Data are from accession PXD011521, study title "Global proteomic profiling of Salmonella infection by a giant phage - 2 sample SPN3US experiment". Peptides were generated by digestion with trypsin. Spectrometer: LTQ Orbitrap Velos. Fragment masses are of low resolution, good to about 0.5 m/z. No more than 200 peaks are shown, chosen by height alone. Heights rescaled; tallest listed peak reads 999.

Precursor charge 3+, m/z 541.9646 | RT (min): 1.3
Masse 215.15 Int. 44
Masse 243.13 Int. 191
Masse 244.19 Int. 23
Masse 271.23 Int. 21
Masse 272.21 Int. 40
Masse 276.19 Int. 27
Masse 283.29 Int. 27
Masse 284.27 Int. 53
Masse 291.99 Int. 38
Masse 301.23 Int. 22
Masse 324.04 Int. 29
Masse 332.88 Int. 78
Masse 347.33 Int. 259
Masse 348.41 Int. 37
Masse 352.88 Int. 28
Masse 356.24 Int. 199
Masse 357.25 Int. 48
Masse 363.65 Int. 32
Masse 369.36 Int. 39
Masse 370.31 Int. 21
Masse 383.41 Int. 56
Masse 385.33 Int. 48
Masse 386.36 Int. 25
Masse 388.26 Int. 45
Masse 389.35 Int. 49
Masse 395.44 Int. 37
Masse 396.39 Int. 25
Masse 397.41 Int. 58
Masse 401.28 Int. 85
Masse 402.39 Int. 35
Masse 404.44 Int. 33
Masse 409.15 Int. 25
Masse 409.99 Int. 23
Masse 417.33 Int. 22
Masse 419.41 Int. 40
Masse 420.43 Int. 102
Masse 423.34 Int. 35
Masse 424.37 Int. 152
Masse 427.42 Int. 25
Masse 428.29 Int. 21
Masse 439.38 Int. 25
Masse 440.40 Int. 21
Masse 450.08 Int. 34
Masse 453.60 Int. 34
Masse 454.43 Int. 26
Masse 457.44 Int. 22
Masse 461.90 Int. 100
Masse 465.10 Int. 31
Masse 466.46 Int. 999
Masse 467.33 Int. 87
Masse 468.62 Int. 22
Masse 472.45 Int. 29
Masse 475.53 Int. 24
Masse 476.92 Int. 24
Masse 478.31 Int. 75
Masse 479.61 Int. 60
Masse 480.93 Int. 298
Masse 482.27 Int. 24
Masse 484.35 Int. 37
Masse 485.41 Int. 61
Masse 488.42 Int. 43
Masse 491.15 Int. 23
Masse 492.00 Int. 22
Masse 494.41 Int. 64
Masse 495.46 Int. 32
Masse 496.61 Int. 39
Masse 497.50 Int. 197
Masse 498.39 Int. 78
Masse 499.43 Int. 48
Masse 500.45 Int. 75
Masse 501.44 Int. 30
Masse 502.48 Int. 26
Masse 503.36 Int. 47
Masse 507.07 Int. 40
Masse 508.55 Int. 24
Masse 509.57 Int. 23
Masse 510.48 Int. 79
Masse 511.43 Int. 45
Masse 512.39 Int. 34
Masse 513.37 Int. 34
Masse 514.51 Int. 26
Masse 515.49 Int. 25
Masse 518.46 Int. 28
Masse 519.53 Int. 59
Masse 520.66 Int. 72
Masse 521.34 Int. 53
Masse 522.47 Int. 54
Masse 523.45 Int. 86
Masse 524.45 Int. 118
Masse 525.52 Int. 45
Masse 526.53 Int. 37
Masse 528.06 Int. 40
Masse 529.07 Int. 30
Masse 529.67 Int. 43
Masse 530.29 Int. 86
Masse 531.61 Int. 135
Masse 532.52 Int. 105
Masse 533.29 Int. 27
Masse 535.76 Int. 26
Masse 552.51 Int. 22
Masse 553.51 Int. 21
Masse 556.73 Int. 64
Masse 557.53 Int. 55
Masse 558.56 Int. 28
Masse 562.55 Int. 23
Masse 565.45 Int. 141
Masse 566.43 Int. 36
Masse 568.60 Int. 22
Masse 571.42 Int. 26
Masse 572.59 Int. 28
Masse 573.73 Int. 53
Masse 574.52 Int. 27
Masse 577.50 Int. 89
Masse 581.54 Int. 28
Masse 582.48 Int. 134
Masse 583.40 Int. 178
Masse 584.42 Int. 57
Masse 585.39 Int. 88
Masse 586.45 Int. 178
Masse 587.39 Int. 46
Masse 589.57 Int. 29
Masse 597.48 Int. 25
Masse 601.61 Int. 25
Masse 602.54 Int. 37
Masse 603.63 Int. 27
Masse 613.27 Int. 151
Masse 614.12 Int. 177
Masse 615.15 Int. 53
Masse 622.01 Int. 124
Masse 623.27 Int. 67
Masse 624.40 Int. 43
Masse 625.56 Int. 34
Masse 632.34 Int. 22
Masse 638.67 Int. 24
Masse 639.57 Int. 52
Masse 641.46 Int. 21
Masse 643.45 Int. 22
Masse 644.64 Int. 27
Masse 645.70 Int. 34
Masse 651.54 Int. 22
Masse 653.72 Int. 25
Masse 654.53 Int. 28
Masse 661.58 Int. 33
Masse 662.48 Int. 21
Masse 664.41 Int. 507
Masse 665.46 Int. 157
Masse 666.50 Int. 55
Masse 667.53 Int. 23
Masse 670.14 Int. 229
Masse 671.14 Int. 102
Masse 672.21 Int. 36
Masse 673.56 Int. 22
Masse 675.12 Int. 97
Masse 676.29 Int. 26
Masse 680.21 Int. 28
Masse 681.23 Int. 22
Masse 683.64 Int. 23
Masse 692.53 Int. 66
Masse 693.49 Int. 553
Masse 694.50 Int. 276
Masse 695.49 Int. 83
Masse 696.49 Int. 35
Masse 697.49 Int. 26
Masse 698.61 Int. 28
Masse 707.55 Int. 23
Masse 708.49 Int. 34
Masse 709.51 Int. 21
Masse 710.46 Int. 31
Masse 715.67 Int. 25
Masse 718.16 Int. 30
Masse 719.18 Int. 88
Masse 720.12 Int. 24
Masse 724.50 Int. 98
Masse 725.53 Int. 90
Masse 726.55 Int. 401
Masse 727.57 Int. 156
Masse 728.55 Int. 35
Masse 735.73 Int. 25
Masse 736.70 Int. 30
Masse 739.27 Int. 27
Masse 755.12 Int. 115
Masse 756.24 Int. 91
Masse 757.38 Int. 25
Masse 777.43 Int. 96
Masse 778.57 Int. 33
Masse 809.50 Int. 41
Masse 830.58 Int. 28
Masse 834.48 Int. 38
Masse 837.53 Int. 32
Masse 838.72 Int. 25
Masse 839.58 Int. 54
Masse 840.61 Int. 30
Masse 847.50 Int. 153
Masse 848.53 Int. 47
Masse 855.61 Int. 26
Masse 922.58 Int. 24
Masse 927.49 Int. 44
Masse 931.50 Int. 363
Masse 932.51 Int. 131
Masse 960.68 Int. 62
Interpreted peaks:
276.19	y2
347.33	y3 or b7^2+
423.34	b4
424.37	b9^2+
466.46	y8^2+
478.31	y4
480.93	b10^2+
494.41	b5
530.29	y9^2+
565.45	b6
566.43	b6 isotope
664.41	y5
665.46	y5 isotope
675.12	b13^2+
693.49	b7
694.50	b7 isotope
777.43	y6
778.57	y6 isotope
834.48	y7
847.50	b9
848.53	b9 isotope
931.50	y8
932.51	y8 isotope
960.68	b10
Suggested sequence: LPLVAAQPGIWMAEK (near certain, 99%)
Modified residues: none | Molecular formula: C76H122N18O19S | Monoisotopic mass: 1622.8854 Da | Error: -8.3 ppm | Matched intensity: 34% | Bond coverage: 9 of 14 | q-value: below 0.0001